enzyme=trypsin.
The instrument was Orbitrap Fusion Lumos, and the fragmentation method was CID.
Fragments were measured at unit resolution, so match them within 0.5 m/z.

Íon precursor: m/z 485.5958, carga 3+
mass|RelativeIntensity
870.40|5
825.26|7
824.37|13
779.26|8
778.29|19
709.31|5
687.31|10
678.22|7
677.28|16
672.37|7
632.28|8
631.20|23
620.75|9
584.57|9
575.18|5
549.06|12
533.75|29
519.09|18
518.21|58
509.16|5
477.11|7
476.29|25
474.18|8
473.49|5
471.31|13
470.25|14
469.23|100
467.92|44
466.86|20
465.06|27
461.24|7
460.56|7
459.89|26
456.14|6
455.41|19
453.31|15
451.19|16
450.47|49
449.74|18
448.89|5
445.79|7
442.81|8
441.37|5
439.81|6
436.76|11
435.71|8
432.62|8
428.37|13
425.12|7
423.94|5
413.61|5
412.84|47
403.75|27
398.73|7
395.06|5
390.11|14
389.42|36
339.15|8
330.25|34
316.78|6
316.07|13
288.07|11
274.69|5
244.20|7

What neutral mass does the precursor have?
First m/z − 1.00728, then × 3: 1453.766 Da.

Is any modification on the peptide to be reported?
Modifications to report: none.

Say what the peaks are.
288.07 -> y2, 330.25 -> b6-H2O++, 339.15 -> b6++, 390.11 -> y6++, 403.75 -> b7-H2O++, 412.84 -> b7++, 469.23 -> b8++, 518.21 -> y4, 519.09 -> y4 M+1, 533.75 -> b9++, 549.06 -> b5, 584.57 -> b10++, 631.20 -> y5, 632.28 -> y5 M+1, 677.28 -> b6, 678.22 -> b6 M+1, 778.29 -> y6, 779.26 -> y6 M+1, 824.37 -> b7, 825.26 -> b7 M+1

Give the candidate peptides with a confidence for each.
RAYGTQFIETLR
Match probability: 99%

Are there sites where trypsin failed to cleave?
The peptide has 1, after R1.

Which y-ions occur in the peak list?
y2, y4, y5 and y6.

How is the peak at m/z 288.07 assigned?
Ion: y2. m/z: 288.07. Corresponds to the last 2 residues (LR), charge 1+.

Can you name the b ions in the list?
b5, b6, b7, b8, b9 and b10.